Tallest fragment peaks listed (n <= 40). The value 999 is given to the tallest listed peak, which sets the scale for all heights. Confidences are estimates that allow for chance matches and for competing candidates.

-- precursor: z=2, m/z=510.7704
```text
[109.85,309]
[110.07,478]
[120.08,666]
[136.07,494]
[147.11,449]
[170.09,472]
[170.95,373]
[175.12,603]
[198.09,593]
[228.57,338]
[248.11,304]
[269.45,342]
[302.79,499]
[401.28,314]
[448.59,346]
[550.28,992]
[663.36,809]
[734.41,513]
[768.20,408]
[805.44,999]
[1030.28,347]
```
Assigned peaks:
y1 +R	175.12
y3 +LL	401.28
y4 +C(+45.99)	550.28
y5 +L	663.36
y6 +A	734.41
y7 +A	805.44
b2-H2O	198.09
Proposed sequence: QSAALC(+45.99)LLR
Estimated confidence: 99%
Modified residues: methylthio (MMTS) blocking on C6; Monoisotopic mass: 1019.5256 Da; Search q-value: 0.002; Neutral mass: 1019.526 Da; Order not fixed by the main ion series: Q1-S2

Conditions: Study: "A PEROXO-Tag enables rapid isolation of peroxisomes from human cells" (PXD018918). Biological source: Homo sapiens. Conditions of this sample: strain: HEK293T; material: whole-cell lysate; extract: none (whole-cell digest); pool: Control-PEROXO and HA-PEROXO cells combined, high pH fractionated. Digested with trypsin. For these measurements the instrument was Q Exactive HF-X.